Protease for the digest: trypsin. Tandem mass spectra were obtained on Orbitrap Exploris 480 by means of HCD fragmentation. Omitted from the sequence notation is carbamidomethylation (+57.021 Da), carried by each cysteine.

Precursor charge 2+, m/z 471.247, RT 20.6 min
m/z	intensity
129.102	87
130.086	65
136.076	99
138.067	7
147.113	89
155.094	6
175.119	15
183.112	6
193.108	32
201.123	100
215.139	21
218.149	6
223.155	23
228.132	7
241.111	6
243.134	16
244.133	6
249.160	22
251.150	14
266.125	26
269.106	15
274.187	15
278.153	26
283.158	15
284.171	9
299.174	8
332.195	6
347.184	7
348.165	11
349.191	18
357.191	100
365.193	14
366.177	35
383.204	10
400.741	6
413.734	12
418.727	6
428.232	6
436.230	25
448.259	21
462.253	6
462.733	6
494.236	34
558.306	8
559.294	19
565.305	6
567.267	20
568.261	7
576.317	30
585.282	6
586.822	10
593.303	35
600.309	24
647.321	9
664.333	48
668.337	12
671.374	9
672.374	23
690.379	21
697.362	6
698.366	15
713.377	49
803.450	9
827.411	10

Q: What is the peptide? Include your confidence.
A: DIHQVAMK, 99%

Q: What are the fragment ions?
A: 147.113 [y1], 278.153 [y2], 349.191 [y3], 448.259 [y4], 576.317 [y5], 713.377 [y6], 357.191 [y6++], 413.734 [y7++], 366.177 [b3], 494.236 [b4], 593.303 [b5], 129.102 [y1-H2O], 130.086 [y1-NH3], 559.294 [y5-NH3], 348.165 [b3-H2O], 201.123 [a2], 462.733 [p-NH3++], 223.155 [int(IH-CO)], 228.132 [int(QV)], 251.150 [int(IH)], 266.125 [int(HQ)], 299.174 [int(QVA)], 365.193 [int(HQV)], 436.230 [int(HQVA)]